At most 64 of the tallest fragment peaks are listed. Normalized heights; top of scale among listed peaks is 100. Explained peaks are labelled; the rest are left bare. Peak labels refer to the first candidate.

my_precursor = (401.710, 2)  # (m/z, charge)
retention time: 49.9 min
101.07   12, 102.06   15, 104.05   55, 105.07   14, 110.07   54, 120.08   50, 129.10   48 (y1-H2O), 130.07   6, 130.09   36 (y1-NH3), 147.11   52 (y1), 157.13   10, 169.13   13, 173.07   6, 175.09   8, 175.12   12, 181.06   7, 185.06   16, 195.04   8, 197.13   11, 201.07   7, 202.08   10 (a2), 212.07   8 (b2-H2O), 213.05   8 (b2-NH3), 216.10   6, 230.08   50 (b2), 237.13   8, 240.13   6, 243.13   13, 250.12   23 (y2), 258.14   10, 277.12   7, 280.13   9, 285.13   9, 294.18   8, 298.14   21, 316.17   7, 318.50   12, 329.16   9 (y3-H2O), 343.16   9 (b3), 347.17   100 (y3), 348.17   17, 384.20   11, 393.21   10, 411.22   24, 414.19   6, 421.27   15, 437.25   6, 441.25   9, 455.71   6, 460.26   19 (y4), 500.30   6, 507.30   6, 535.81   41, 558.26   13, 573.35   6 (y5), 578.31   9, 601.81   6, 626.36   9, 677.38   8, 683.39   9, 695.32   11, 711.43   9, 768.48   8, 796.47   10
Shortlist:
  DNLIPCK: 99%
Matched intensity: 36%
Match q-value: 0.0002
Observed mass: 801.405 Da
Order not fixed by the main ion series: D1-N2

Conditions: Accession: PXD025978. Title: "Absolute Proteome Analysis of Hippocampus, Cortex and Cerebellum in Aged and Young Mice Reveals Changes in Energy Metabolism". In terms of species, the sample is from Mus musculus. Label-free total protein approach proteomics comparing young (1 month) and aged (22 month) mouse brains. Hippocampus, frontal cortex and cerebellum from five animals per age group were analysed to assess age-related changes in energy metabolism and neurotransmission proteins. The sample: strain: C57BL/10J; extract: SDS lysate, MED FASP LysC and trypsin digest. enzyme=trypsin. Instrument: Q Exactive HF; fragmentation: HCD.